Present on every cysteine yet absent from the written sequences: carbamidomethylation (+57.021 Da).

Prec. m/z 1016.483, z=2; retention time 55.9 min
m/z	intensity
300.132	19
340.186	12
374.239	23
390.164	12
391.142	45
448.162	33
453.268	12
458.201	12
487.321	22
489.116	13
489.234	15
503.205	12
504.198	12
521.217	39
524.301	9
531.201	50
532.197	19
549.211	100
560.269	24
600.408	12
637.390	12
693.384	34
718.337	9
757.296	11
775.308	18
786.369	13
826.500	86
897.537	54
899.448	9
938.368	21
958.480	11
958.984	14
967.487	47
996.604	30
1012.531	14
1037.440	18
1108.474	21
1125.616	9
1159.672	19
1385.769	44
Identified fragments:
* 374.239 = y3
* 487.321 = y4
* 600.408 = y5
* 826.500 = y7
* 897.537 = y8
* 996.604 = y9
* 1159.672 = y10
* 1385.769 = y12
* 693.384 = y12++
* 489.116 = b3
* 391.142 = b3-H3PO4
* 448.162 = b4-H3PO4
* 549.211 = b5-H3PO4
* 775.308 = b7-H3PO4
* 938.368 = b8-H3PO4
* 1037.440 = b9-H3PO4
* 1108.474 = b10-H3PO4
* 967.487 = precursor-H3PO4++
* 340.186 = int. PEI
* 390.164 = int. PEY
* 453.268 = int. PEII
* 489.234 = int. PEYV
* 560.269 = int. PEYVA
Sequence: T(ph)FCGTPEYVAPEIILNK
Probability correct: 95%
Modifications: phosphorylation on T1 | Elemental formula: C89H139N20O30PS | Monoisotopic mass: 2030.9424 Da | Matched intensity: 72% | From protein: cGMP-dependent protein kinase 1 (PRKG1, Q13976) | Organism: Homo sapiens | Neutral mass: 2030.951 Da | Order taken from the database: T1-C3, G4-T5, P6-E7, P11-E12, L15-K17

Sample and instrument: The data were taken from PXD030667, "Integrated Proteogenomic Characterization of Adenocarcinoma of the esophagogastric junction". Sample: Homo sapiens. Proteolysis was carried out with trypsin. Instrument | autoflex.